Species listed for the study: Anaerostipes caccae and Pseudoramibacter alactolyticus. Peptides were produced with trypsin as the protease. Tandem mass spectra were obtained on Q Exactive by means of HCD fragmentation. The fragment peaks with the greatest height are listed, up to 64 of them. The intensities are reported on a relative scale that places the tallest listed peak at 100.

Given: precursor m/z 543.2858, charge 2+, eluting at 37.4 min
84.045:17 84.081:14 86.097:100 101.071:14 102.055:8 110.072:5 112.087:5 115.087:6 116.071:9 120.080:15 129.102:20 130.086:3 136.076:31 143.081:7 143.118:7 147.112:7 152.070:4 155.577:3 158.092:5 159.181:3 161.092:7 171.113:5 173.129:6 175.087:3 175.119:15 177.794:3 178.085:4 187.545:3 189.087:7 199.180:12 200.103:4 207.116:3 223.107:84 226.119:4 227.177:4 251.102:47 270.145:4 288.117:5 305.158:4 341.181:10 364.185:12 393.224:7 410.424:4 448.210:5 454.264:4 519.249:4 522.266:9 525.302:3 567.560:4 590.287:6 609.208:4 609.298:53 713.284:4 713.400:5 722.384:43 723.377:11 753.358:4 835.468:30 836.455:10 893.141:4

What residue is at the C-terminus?
R (arginine).

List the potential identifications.
SYLISEAFR [0.99]

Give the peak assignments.
84.045 = E-H2O immonium, 86.097 = L/I immonium, 102.055 = E immonium, 112.087 = R-NH3 immonium, 120.080 = F immonium, 136.076 = Y immonium, 158.092 = y1-NH3, 175.119 = y1, 199.180 = int LI-CO, 223.107 = a2, 227.177 = int LI, 251.102 = b2, 288.117 = int SEA, 305.158 = y5++, 364.185 = b3, 393.224 = y3, 522.266 = y4, 609.298 = y5, 722.384 = y6, 835.468 = y7